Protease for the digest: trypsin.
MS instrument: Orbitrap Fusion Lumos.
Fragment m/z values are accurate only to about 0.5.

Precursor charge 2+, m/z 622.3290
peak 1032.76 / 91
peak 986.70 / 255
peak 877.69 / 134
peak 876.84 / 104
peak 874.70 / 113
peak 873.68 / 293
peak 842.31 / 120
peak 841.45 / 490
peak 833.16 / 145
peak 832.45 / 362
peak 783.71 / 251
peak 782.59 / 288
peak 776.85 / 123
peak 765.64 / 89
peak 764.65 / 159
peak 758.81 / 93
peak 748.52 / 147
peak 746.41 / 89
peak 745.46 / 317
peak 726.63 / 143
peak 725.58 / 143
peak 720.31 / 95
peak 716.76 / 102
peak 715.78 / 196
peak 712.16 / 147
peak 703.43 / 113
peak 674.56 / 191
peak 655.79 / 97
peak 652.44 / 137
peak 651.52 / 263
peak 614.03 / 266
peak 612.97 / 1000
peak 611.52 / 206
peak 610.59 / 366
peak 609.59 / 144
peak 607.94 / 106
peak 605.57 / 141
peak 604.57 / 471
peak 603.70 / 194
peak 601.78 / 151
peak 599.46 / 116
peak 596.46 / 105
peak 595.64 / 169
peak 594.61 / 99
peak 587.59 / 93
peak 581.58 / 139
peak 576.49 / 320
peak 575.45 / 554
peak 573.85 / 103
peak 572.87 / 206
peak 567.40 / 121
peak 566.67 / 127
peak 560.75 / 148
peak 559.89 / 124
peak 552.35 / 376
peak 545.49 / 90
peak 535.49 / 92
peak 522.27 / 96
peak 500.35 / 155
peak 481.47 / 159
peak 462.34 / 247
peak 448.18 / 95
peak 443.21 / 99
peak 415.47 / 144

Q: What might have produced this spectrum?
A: {"EQIQAVLEDAK": 0.95}

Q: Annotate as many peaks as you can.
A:
  462.34 y4
  552.35 b5-H2O
  575.45 y5
  612.97 parent-H2O++
  651.52 b6-H2O
  674.56 y6
  745.46 y7
  746.41 y7 M+1
  782.59 b7
  873.68 y8
  874.70 y8 M+1
  986.70 y9

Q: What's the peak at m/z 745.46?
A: m/z 745.46, ion y7, the last 7 residues (AVLEDAK), charge 1+.

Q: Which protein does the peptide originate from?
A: Uncharacterized protein (SELMODRAFT_444278, D8S8M4), residues 889 to 899.

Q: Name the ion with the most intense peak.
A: mz=612.97; ion=parent-H2O++; description=the whole peptide after loss of water